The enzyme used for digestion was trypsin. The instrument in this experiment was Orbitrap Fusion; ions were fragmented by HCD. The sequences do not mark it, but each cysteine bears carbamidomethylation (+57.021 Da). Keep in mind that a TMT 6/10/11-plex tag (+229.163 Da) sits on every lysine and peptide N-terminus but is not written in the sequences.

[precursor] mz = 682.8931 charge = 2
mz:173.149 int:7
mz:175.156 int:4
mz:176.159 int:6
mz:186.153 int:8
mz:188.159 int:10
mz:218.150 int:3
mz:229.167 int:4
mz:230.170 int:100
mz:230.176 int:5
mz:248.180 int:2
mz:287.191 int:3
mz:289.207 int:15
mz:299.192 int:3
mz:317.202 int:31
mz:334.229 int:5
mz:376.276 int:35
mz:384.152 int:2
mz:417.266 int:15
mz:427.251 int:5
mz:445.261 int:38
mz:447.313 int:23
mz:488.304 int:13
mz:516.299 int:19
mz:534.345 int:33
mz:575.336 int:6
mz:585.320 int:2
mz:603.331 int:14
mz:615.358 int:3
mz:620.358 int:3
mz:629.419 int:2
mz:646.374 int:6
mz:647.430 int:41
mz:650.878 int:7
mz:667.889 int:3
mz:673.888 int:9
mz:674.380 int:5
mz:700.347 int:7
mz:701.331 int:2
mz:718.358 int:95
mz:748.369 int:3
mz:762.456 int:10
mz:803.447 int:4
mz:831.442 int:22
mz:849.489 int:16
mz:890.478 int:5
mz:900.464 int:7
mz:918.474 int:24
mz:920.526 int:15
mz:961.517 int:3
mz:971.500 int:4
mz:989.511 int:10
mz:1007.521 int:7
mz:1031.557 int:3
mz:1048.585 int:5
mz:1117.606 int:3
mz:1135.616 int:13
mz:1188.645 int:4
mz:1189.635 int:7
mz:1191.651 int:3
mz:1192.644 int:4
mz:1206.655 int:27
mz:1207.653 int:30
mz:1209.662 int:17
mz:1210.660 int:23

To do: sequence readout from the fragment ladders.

The neutral mass of the precursor (m/z 682.8931, 2+) is 1363.772 Da.

y series, C-terminal residue first, counted from water plus a proton (19.018):
y1 376.276: +357.258 = K(+229.16)
y2 447.313: +71.037 = A
y3 534.345: +87.032 = S
y4 647.430: +113.085 = L/I
y5 762.456: +115.026 = D
y6 849.489: +87.033 = S
y7 920.526: +71.037 = A
y8 1048.585: +128.059 = Q
From the last y ion up to MH+: 316.19 = S with the terminal +229.16

b fragments, read from the N-terminus, starting with one proton (1.007):
b1 317.202: +316.195 = S with the terminal +229.16
b2 445.261: +128.059 = Q
b3 516.299: +71.038 = A
b4 603.331: +87.032 = S
b5 718.358: +115.027 = D
b6 831.442: +113.084 = L/I
b7 918.474: +87.032 = S
b8 989.511: +71.037 = A
Going from the last b ion to the whole peptide (MH+ minus water): 357.26 = K(+229.16)

SQASDLSAK is the matched peptide, and its calculated mass is 1363.771 Da. The steps do not tell L from I, so the letters chosen there are not shown by the ladders.

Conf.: almost certain
Interpreted peaks:
- 230.170: tag ion
- 718.358: b5
- 647.430: y4
- 445.261: b2
- 376.276: y1
- 534.345: y3
- 317.202: b1
- 918.474: b7
- 447.313: y2
- 831.442: b6
- 516.299: b3
- 849.489: y6
- 289.207: a1
- 417.266: a2
- 920.526: y7
- 603.331: b4
- 488.304: a3
- 989.511: b8
- 762.456: y5
- 673.888: parent-18^2
- 700.347: b5-18
- 900.464: b7-18
- 575.336: a4
- 427.251: b2-18
- 1048.585: y8
- 890.478: a7
- 674.380: parent-17^2
- 971.500: b8-18
- 803.447: a6
- 1031.557: y8-17
- 961.517: a8
- 701.331: b5-17
- 629.419: y4-18
- 585.320: b4-18